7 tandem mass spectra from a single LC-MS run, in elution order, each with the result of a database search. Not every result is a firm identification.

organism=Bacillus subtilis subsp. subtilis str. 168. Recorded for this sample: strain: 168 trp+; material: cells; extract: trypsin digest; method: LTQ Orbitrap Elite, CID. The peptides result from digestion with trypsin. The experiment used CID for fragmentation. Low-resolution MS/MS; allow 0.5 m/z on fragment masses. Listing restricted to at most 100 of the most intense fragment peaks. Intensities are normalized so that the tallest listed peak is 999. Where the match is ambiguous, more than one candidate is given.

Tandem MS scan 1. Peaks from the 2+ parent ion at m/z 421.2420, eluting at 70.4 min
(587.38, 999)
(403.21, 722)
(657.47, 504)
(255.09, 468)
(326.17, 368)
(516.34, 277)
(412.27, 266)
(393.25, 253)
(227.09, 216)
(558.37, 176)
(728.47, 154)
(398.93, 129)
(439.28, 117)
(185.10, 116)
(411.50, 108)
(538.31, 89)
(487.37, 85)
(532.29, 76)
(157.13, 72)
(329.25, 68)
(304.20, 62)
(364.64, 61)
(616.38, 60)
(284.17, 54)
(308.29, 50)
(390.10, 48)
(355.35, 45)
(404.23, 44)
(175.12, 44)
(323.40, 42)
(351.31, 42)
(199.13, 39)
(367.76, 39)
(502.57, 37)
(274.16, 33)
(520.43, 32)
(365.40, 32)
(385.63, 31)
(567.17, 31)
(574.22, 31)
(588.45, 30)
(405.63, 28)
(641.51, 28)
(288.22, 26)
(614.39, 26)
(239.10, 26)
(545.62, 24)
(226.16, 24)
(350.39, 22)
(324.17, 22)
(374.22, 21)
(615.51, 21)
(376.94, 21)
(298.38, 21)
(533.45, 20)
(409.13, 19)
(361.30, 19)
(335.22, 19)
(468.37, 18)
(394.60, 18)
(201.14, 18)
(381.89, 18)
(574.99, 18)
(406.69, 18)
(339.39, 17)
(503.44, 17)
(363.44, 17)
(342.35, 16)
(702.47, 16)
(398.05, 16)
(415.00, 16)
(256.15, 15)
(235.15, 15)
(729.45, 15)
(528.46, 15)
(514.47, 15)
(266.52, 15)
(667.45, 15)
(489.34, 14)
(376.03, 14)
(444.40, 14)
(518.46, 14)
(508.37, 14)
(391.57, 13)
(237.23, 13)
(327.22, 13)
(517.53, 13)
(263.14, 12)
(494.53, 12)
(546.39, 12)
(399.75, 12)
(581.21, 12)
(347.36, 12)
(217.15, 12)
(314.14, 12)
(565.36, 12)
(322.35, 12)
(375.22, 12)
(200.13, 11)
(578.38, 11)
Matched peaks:
175.12 → y1 +R
304.20 → y2 +E
403.21 → y3 +V
516.34 → y4 +I
587.38 → y5 +A
255.09 → b2 +(+26)-ID
326.17 → b3 +A
439.28 → b4 +I
538.31 → b5 +V
157.13 → y1-H2O
227.09 → a2
412.27 → precursor-H2O²⁺
404.23 → y3 13C
517.53 → y4 13C
588.45 → y5 13C
Peptide call: (+26)-IDAIVER
Certainty: 0.75
Not ruled out: something else (0.25)

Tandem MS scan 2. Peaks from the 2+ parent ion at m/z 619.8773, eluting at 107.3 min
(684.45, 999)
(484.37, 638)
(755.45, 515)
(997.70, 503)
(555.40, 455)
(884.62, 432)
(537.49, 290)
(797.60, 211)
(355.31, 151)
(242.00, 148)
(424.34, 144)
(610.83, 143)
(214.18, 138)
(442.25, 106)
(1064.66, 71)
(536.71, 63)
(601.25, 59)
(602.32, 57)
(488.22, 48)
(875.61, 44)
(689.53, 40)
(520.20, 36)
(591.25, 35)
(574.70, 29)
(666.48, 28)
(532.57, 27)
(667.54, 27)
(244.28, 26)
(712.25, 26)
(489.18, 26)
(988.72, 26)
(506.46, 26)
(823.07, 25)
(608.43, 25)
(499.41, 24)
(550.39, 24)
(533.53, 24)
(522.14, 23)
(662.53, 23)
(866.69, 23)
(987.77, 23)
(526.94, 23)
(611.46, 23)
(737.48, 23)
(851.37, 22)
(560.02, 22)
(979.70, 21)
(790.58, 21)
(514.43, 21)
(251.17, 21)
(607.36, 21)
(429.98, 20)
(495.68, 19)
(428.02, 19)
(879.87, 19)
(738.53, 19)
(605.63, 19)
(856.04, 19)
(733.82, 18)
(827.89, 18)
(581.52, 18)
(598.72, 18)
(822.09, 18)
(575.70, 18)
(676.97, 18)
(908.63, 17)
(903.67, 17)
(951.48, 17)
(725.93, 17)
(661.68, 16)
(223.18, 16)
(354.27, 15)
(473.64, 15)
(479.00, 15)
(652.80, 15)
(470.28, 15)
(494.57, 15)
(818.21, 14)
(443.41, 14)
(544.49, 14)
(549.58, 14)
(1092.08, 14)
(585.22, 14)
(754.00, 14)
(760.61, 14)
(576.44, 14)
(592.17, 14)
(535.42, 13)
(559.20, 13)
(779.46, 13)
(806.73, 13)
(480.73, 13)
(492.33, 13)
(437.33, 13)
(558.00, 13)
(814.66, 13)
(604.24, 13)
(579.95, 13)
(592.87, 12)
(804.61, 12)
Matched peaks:
484.37 → y4
555.40 → y5 +A
684.45 → y6 +E
797.60 → y7 +L
884.62 → y8 +S
997.70 → y9 +L
499.41 → y9²⁺
242.00 → b2 +(cam)-AI
355.31 → b3 +L
442.25 → b4 +S
755.45 → b7 +LEA
1064.66 → b10 +PVL
979.70 → y9-H2O
424.34 → b4-H2O
737.48 → b7-H2O
214.18 → a2
537.49 → b5-H2O or y5-H2O
610.83 → precursor-H2O²⁺
443.41 → b4 13C
Peptide call: (cam)-AILSLEAPVLR
Certainty: 0.70
Not ruled out: something else (0.30)

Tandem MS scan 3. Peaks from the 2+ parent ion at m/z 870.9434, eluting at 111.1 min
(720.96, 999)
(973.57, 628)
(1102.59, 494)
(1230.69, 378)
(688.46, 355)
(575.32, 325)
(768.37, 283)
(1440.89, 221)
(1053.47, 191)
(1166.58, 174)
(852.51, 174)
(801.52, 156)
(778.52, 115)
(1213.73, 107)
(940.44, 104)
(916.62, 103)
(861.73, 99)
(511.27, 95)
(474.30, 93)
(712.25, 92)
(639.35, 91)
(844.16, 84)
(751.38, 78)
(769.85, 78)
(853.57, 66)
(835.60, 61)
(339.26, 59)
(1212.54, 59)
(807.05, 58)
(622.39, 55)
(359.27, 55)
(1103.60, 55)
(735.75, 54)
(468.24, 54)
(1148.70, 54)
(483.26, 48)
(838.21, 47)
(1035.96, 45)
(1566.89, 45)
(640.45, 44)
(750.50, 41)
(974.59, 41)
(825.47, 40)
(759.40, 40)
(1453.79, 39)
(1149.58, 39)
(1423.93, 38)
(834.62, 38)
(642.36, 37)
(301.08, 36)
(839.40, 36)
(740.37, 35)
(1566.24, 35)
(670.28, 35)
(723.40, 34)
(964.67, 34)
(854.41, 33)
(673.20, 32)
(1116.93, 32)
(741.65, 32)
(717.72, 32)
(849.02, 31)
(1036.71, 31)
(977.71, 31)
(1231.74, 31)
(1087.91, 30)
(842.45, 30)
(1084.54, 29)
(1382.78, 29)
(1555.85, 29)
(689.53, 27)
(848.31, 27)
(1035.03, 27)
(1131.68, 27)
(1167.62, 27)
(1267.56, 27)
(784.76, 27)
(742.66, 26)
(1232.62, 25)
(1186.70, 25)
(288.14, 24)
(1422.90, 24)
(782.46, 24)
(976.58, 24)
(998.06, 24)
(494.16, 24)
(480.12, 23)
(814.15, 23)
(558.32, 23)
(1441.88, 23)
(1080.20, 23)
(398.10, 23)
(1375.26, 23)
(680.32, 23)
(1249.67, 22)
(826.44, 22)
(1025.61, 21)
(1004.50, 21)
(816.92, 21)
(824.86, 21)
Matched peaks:
359.27 → y3 +AIR
474.30 → y4 +D
575.32 → y5 +T
688.46 → y6 +I
801.52 → y7 +I
916.62 → y8 +D
973.57 → y9 +G
1102.59 → y10 +E
1230.69 → y11 +Q
1440.89 → y13 +PL
720.96 → y13²⁺
1555.85 → y14 +D
778.52 → y14²⁺
301.08 → b3 +(cam)-AGD
398.10 → b4 +P
511.27 → b5 +L
639.35 → b6 +Q
768.37 → b7 +E
825.47 → b8 +G
940.44 → b9 +D
1053.47 → b10 +I
1166.58 → b11 +I
1267.56 → b12 +T
1382.78 → b13 +D
1453.79 → b14 +A
1566.89 → b15 +I
558.32 → y5-NH3
1084.54 → y10-H2O
1213.73 → y11-NH3
1422.90 → y13-H2O
622.39 → b6-NH3
751.38 → b7-NH3
1249.67 → b12-H2O
483.26 → a5
740.37 → a7
861.73 → precursor-H2O²⁺
640.45 → b6 13C
689.53 → y6 13C
826.44 → b8 13C
974.59 → y9 13C
1103.60 → y10 13C
1167.62 → b11 13C
1231.74 → y11 13C
1441.88 → y13 13C
Peptide call: (cam)-AGDPLQEGDIITDAIR
Certainty: 0.65
Not ruled out: something else (0.35)

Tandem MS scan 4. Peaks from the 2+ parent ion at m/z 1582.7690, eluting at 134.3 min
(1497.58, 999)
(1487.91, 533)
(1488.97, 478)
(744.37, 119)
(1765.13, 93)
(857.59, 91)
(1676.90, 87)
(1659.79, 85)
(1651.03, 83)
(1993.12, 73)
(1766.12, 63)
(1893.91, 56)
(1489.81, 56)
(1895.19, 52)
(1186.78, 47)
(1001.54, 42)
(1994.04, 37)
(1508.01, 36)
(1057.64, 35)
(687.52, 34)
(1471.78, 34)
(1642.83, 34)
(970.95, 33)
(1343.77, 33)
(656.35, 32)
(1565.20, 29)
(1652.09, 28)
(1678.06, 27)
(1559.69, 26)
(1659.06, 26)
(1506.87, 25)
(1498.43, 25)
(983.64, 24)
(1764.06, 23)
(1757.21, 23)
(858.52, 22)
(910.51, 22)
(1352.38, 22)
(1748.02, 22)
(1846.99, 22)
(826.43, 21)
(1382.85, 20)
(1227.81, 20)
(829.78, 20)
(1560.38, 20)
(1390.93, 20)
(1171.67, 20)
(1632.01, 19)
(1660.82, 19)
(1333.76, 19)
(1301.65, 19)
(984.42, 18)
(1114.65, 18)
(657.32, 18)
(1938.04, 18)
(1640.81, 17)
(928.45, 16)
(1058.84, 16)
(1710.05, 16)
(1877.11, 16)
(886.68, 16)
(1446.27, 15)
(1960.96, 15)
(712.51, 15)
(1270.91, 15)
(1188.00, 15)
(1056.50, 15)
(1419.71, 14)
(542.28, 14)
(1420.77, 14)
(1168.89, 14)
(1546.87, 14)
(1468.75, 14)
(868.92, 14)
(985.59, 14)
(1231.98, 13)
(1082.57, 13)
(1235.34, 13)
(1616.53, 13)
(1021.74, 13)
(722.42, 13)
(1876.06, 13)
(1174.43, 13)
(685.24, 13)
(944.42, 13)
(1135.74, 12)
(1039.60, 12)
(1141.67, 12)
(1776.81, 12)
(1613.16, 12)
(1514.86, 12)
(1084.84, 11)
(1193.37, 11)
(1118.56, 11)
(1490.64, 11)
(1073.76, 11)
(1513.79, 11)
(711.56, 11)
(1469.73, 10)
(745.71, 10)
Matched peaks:
687.52 → y6
744.37 → y7 +G
857.59 → y8 +L
1057.64 → y10 +SI
1186.78 → y11 +E
1487.91 → y14 +PGF
1651.03 → y15 +Y
1765.13 → y16 +N
1893.91 → y17 +E
1993.12 → y18 +V
1497.58 → y28²⁺
826.43 → b9
1676.90 → b16
1748.02 → y16-NH3
910.51 → b10-NH3
1659.79 → b16-NH3
858.52 → y8 13C
1058.84 → y10 13C
1488.97 → y14 13C
1652.09 → y15 13C
1660.82 → b16-NH3 13C
1678.06 → b16 13C
1766.12 → y16 13C
1994.04 → y18 13C
Peptide call: GIPGGQMANTEDVENYPGFESILGPELSNK selected as M+1
Certainty: 0.90
Backbone bonds with an ion: 12 of 29
Species: Bacillus subtilis
Residues whose order the peaks leave open: G1-I2, P3-N9, T10-D12, P17-F19, S21-I22, P25-K30

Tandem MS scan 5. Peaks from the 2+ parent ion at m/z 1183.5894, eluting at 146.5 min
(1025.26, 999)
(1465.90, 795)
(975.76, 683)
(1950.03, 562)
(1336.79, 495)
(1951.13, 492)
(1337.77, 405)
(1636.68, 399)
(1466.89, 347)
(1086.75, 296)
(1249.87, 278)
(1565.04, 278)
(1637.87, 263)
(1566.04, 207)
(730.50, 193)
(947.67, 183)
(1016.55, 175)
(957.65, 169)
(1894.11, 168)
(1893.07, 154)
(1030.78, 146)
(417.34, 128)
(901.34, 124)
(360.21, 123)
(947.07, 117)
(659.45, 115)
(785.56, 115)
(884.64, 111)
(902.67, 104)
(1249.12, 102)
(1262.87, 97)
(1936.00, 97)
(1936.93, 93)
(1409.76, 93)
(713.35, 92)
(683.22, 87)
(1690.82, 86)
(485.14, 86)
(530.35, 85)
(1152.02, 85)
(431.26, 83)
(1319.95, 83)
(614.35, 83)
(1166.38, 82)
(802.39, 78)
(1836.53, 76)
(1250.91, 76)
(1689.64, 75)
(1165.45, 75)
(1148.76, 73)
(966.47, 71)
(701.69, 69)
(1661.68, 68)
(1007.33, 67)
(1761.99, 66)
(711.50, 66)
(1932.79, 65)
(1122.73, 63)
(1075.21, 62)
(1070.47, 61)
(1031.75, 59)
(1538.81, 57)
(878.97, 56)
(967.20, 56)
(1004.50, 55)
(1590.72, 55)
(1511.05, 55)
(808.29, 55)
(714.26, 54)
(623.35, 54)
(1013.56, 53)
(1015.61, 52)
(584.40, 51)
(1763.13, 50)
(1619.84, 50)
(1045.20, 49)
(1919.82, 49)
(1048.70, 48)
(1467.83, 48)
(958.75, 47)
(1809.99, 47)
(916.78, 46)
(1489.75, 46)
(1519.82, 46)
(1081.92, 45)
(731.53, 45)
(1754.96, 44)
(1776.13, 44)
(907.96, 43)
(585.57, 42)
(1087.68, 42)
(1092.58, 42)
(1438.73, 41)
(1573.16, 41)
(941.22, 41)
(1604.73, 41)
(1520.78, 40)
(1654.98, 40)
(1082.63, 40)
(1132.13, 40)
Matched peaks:
360.21 → y4
431.26 → y5 +A
530.35 → y6 +V
659.45 → y7 +E
730.50 → y8 +A
957.65 → y10 +QV
1086.75 → y11 +E
1249.87 → y12 +Y
1336.79 → y13 +S
1465.90 → y14 +E
1565.04 → y15 +V
1893.07 → y18 +PC(cam)A
947.07 → y18²⁺
1950.03 → y19 +G
975.76 → y19²⁺
1025.26 → y20²⁺ +V
417.34 → b3 +(cam)-FIV
802.39 → b7
901.34 → b8 +V
1030.78 → b9 +E
1409.76 → b12 +SYE
1636.68 → b14 +QV
1936.00 → b17 +AEV
713.35 → b6-H2O
1262.87 → b11-H2O
1519.82 → b13-H2O
1619.84 → b14-NH3
1690.82 → b15-NH3
714.26 → b6-H2O 13C
958.75 → y10 13C
1031.75 → b9 13C
1087.68 → y11 13C
1250.91 → y12 13C
1337.77 → y13 13C
1466.89 → y14 13C
1566.04 → y15 13C
1637.87 → b14 13C
1894.11 → y18 13C
1936.93 → b17 13C
1951.13 → y19 13C
Peptide call: (cam)-FIVGPC(cam)AVESYEQVAEVAAAAK
Certainty: 0.75
Not ruled out: something else (0.25)

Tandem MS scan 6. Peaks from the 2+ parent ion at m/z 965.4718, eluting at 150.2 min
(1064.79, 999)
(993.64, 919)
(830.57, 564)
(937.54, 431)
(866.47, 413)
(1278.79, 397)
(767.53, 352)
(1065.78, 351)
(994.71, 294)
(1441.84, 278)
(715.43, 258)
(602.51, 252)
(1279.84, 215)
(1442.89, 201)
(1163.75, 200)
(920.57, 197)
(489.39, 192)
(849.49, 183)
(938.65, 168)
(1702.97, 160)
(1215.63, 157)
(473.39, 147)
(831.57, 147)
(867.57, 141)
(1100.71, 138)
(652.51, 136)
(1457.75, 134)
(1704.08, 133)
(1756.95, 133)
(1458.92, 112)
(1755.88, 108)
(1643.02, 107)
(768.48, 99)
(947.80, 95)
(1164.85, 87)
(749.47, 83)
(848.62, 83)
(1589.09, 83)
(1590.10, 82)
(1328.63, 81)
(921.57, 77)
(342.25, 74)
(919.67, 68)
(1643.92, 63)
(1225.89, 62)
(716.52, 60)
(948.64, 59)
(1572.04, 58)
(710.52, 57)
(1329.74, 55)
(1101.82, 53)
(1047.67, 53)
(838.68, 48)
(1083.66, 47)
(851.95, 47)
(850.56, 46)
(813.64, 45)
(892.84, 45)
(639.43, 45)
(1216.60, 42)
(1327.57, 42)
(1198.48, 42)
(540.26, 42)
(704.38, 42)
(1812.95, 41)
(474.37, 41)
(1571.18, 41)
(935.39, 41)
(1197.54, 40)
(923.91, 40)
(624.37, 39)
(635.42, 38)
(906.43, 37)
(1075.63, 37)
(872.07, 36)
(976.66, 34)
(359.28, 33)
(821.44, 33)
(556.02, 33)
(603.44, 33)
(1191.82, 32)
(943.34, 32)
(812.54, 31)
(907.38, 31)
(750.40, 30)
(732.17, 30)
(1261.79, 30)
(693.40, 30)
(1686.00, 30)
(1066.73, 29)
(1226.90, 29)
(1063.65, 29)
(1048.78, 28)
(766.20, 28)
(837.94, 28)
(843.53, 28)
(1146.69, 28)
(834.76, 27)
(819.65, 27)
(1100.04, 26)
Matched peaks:
359.28 → y3 +ALR
473.39 → y4 +N
602.51 → y5 +E
715.43 → y6 +L
830.57 → y7 +D
993.64 → y8 +Y
1064.79 → y9 +A
1163.75 → y10 +V
1278.79 → y11 +D
1441.84 → y12 +Y
1589.09 → y13 +F
1702.97 → y14 +N
489.39 → b4
652.51 → b5 +Y
767.53 → b6 +D
866.47 → b7 +V
937.54 → b8 +A
1100.71 → b9 +Y
1215.63 → b10 +D
1328.63 → b11 +L
1457.75 → b12 +E
1755.88 → b15 +NAL
812.54 → y7-H2O
813.64 → y7-NH3
976.66 → y8-NH3
1047.67 → y9-NH3
1146.69 → y10-NH3
1261.79 → y11-NH3
1686.00 → y14-NH3
635.42 → b5-NH3
749.47 → b6-H2O
848.62 → b7-H2O
849.49 → b7-NH3
919.67 → b8-H2O
920.57 → b8-NH3
1083.66 → b9-NH3
624.37 → a5
838.68 → a7
474.37 → y4 13C
603.44 → y5 13C
716.52 → y6 13C
768.48 → b6 13C
831.57 → y7 13C
850.56 → b7-NH3 13C
867.57 → b7 13C
921.57 → b8-NH3 13C
938.65 → b8 13C
994.71 → y8 13C
1048.78 → y9-NH3 13C
1065.78 → y9 13C
1101.82 → b9 13C
1164.85 → y10 13C
1216.60 → b10 13C
1279.84 → y11 13C
1329.74 → b11 13C
1442.89 → y12 13C
1458.92 → b12 13C
1590.10 → y13 13C
1704.08 → y14 13C
1756.95 → b15 13C
Peptide call: (cam)-AVNFYDVAYDLENALR
Certainty: 0.70
Not ruled out: something else (0.30)

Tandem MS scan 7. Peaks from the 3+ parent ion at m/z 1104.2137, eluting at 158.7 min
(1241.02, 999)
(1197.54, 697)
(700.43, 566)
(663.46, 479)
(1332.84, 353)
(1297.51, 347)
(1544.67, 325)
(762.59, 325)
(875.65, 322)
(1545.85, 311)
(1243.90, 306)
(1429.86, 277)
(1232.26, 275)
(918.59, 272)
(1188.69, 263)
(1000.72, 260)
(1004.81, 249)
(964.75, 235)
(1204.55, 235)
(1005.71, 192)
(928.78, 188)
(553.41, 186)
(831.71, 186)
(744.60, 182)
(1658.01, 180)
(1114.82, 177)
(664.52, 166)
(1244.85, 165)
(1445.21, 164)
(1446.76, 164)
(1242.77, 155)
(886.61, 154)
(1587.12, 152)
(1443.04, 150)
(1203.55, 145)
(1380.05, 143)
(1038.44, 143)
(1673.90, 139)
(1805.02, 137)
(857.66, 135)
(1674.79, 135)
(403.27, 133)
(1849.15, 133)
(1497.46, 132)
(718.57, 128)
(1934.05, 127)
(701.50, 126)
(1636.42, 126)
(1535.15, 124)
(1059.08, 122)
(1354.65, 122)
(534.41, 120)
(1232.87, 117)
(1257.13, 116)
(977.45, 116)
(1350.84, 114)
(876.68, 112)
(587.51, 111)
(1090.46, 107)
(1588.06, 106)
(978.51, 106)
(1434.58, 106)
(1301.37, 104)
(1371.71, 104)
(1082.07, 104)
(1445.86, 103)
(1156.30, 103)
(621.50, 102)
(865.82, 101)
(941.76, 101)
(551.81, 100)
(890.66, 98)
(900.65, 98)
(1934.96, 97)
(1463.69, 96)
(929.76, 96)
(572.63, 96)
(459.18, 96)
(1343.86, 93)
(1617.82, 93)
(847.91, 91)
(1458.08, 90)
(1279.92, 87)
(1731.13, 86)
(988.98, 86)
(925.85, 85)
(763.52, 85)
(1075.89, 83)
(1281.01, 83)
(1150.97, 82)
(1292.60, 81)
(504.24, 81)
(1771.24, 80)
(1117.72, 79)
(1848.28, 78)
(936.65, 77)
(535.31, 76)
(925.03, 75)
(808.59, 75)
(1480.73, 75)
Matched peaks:
553.41 → y5
700.43 → y6 +F
886.61 → y8 +SV
1000.72 → y9 +N
1242.77 → y11 +EI
1371.71 → y12 +E
941.76 → y18²⁺
1197.54 → y24²⁺
1241.02 → y25²⁺ +S
1497.46 → y29²⁺
718.57 → b5
831.71 → b6 +L
918.59 → b7 +S
1243.90 → b11
1429.86 → b13 +GE
1156.30 → b22²⁺
1380.05 → b26²⁺
900.65 → b7-H2O
890.66 → a7
1297.51 → y26²⁺ or b25-H2O²⁺
701.50 → y6 13C
1244.85 → b11 13C
Peptide call: (cam)-LFWTLLSPNGGGEPTGALAEEINSVFGSFDK
Certainty: 0.70
Not ruled out: something else (0.30)